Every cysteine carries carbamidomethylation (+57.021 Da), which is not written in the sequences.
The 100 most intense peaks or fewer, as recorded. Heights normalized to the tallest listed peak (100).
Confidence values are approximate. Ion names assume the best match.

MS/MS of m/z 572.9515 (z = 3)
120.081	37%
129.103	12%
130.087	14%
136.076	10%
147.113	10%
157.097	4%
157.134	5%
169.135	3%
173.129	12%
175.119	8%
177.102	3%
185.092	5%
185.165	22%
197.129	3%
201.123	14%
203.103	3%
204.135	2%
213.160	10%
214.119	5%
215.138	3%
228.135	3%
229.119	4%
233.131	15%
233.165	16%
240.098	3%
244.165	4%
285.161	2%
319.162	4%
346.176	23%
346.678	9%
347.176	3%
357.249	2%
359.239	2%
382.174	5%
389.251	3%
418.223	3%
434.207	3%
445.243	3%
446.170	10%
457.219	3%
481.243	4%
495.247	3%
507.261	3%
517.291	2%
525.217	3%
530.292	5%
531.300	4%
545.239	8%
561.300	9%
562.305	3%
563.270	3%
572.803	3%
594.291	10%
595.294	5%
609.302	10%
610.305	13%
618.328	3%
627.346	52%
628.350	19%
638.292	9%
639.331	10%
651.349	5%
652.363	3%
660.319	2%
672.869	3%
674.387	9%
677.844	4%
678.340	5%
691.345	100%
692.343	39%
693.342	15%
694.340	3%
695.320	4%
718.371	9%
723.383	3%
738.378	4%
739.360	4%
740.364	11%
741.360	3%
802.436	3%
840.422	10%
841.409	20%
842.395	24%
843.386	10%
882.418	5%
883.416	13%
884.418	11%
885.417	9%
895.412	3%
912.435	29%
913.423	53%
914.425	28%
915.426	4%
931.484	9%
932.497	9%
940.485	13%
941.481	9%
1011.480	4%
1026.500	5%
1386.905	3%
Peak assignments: y1 +K = 147.11 | y4 +NM[Oxidation]V = 507.26 | y5 +S = 594.29 | y6 +P = 691.35 | y6++ = 346.18 | b7 = 638.29 | b8 +G = 695.32 | b9 +F = 842.40 | b10 +A = 913.42 | b10++ = 457.22 | b11 +I = 1026.50 | y1-H2O = 129.10 | y1-NH3 = 130.09 | y5-CH4SO = 530.29 | y6-CH4SO = 627.35 | b10-H2O = 895.41 | internal GIG = 228.14 | internal PSNM[Oxidation] = 446.17 | internal PSNM[Oxidation]V = 545.24 | imm. F = 120.08 | y6++ M+1 = 346.68 | y5 M+1 = 595.29 | y6-CH4SO M+1 = 628.35 | y6 M+1 = 692.34 | y6 M+2 = 693.34 | y6 M+3 = 694.34 | b10 M+1 = 914.43 | b10 M+2 = 915.43
Proposed sequence: TGGN[Deamidated]HGIGFAIPSNM[Oxidation]VK, 95%
Chemical formula: C74H117N21O24S
Explained intensity: 51%
Bonds covered: 8 of 16
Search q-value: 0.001
Measured neutral mass: 1715.833 Da
Stretches of unproven order: T1-I7, N14-V16

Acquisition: Sample details: organism: Helicobacter pylori. The protein sample was treated with trypsin for digestion.